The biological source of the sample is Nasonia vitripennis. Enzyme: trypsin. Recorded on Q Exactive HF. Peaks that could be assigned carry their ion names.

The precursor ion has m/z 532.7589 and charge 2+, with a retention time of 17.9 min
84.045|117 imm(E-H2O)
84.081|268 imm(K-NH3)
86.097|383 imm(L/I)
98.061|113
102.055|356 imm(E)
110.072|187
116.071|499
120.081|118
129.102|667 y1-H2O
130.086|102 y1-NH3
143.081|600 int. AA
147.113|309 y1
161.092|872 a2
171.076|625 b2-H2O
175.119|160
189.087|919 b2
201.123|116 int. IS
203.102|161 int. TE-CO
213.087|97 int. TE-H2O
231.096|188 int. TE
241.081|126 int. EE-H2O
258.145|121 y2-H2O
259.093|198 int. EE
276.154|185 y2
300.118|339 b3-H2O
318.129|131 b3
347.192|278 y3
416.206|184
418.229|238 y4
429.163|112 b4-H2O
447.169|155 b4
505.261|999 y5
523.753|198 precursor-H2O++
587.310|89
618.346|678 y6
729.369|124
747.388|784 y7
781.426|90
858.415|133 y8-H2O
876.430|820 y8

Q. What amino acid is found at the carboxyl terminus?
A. Lysine (K)

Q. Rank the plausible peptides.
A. STEEISAAEK
Assignment confidence: almost certain, 99%
Runners-up: none in contention

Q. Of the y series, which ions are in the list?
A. y1, y2, y3, y4, y5, y6, y7 and y8.

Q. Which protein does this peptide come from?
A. RNA helicase (100113886, A0A7M7H5A1), residues 59 to 68.

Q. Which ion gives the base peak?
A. The peak at m/z 505.261 comes from y5, that is, the last 5 residues (SAAEK), charge 1+.

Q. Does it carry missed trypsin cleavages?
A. None present.